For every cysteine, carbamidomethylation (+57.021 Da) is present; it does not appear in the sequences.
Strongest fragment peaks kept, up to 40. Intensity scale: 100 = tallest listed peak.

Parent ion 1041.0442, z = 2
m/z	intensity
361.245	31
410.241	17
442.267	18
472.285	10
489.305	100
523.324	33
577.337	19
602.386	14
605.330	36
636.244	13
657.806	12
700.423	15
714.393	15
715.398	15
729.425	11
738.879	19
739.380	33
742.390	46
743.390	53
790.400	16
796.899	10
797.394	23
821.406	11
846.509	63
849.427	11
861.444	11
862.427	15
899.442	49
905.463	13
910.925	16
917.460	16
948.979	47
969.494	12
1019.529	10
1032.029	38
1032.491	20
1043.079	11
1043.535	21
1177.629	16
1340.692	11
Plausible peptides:
- AIVTGYHYDNTPFIQLTK | 0.99
Share of listed intensity explained: 60%
Labelled peaks: y3 (361.25), y4 (489.31), y5 (602.39), y7 (846.51), y12^2 (738.88), y15^2 (899.44), y16^2 (948.98), b5 (442.27), b6 (605.33), b7 (742.39), b14^2 (796.90), b16^2 (917.46), b12-H2O^2 (657.81), a6 (577.34), a7 (714.39), parent-H2O^2 (1032.03), y12^2 13C (739.38)

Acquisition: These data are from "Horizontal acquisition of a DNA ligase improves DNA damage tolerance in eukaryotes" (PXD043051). Species of origin: Adineta vaga. Bdelloid rotifer Adineta vaga was exposed to X-ray radiation and its soluble proteome was compared with non-irradiated animals at several times after irradiation. The aim was to find proteins induced by ionizing radiation, such as a horizontally acquired DNA ligase. Recorded for this sample: material: whole animal soluble protein extract. The enzyme used for digestion was trypsin. Mass spectrometer used: timsTOF Pro.